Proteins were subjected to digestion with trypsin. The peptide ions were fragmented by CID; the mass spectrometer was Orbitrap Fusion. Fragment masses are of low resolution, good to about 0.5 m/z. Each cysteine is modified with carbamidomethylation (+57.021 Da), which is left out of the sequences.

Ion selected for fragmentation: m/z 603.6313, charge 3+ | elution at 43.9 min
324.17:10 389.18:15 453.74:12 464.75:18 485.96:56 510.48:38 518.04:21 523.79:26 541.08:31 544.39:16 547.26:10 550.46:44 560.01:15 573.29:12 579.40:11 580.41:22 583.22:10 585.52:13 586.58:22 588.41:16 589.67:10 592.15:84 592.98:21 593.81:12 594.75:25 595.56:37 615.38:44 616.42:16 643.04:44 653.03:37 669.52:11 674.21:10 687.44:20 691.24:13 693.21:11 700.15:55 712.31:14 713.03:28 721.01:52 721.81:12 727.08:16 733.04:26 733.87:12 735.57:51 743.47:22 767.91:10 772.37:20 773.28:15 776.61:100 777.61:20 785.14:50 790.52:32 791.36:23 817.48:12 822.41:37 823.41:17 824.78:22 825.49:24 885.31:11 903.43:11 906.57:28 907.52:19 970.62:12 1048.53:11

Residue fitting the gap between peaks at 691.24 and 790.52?
With a residue mass of 99.07, valine (V) matches the gap of 99.28.

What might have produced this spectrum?
CPSCDAVLYKPELEK (0.99)

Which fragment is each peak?
m/z 389.18: y3
m/z 615.38: y5
m/z 743.47: y6
m/z 906.57: y7
m/z 453.74: y7^2+
m/z 510.48: y8^2+
m/z 560.01: y9^2+
m/z 595.56: y10^2+
m/z 653.03: y11^2+
m/z 733.04: y12^2+
m/z 776.61: y13^2+
m/z 550.46: y14^3+
m/z 691.24: b6
m/z 790.52: b7
m/z 903.43: b8
m/z 616.42: y5 isotope
m/z 907.52: y7 isotope

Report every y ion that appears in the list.
y3, y5, y6, y7, y8, y9, y10, y11, y12, y13 and y14.

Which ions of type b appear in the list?
b6, b7 and b8.

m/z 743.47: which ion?
The peak at m/z 743.47 is the ion y6, which here means the last 6 residues (KPELEK), charge 1+.

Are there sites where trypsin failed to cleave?
No.